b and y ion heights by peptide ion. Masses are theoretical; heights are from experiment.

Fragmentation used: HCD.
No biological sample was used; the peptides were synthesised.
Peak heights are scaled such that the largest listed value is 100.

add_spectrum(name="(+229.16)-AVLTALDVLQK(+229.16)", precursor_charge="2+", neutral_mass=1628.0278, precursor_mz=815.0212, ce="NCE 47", x=[301.207,376.276,400.276,504.334,513.360,614.407,617.418,685.445,716.487,798.529,831.514,913.556,944.598,1012.624,1015.635], relInt=[100,28,75,17,37,29,11,18,9,5,3,28,2,3,1], ion=["b1","y1","b2","y2","b3","b4","y3","b5","y4","b6","y5","b7","y6","b8","y7"])

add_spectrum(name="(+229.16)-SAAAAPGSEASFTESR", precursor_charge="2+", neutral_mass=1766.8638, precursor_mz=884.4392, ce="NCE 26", x=[175.119,262.151,317.202,388.239,391.194,459.276,492.241,530.314,584.267,601.351,619.786,639.310,698.403,726.342,755.425,797.379,842.457,926.421,971.500,1013.453,1042.537,1070.475,1129.569,1167.528,1238.565,1276.637,1309.602,1377.685,1380.639,1451.676,1506.727,1593.759], relInt=[6,27,12,17,1,27,2,43,2,100,1,2,2,3,2,15,2,2,11,2,4,3,4,83,24,3,15,2,12,10,12,4], ion=["y1","y2","b1","b2","y3","b3","y4","b4","y11++","b5","y12++","y5","b6","y6","b7","y7","b8","y8","b9","y9","b10","y10","b11","y11","y12","b12","y13","b13","y14","y15","b14","b15"])

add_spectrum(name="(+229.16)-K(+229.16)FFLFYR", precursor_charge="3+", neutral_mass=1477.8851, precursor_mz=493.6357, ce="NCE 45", x=[175.119,294.218,338.182,367.752,441.286,485.251,497.828,587.428,598.335,734.497,745.403,881.565,892.472], relInt=[95,28,16,61,100,16,18,9,16,5,14,7,21], ion=["y1","b1++","y2","b2++","b3++","y3","b4++","b1","y4","b2","y5","b3","y6"])

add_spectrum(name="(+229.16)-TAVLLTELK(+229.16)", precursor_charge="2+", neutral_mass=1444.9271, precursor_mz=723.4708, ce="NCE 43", x=[331.218,376.276,402.255,489.360,501.323,614.407,618.402,719.450,727.492,828.539,832.534,945.618,957.582,1044.687,1070.666,1115.724], relInt=[45,53,95,41,100,71,18,31,30,12,24,18,11,5,4,5], ion=["b1","y1","b2","y2","b3","b4","y3","y4","b5","b6","y5","y6","b7","y7","b8","y8"])

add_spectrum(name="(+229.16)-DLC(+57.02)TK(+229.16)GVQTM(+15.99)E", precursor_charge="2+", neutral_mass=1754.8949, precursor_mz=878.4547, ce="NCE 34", x=[148.060,295.096,345.197,396.144,458.281,524.202,538.812,567.323,616.857,618.312,680.887,719.360,731.410,804.928,1037.550,1076.617,1133.639,1138.598,1232.707,1360.766,1411.712], relInt=[4,10,82,6,26,1,28,56,87,20,100,10,50,5,1,9,9,1,8,4,1], ion=["y1","y2","b1","y3","b2","y4","b5++","b6++","b7++","b3","b8++","b4","b9++","b10++","y7","b5","b6","y8","b7","b8","y10"])

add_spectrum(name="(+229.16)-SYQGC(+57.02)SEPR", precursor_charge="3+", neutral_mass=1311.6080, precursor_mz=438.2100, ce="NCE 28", x=[175.119,272.172,324.642,353.153,401.214,417.182,480.266,488.246,608.324,648.277,665.346,705.298,833.357], relInt=[3,37,5,1,6,4,100,35,6,21,4,53,7], ion=["y1","y2","y5++","y6++","y3","y7++","b2","y4","b3","y5","b4","y6","y7"])

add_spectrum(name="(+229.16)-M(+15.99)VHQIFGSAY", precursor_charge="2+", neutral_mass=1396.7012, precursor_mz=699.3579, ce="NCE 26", x=[182.081,253.118,340.150,377.206,397.172,427.741,476.274,501.276,529.786,544.240,573.302,608.821,613.333,657.324,741.392,785.383,854.476,922.442,1001.544,1058.565,1145.598], relInt=[8,7,2,3,3,100,8,61,50,20,51,31,31,6,31,3,34,2,8,5,2], ion=["y1","y2","y3","b1","y4","b5++","b2","b6++","b7++","y5","b8++","b9++","b3","y6","b4","y7","b5","y8","b6","b7","b8"])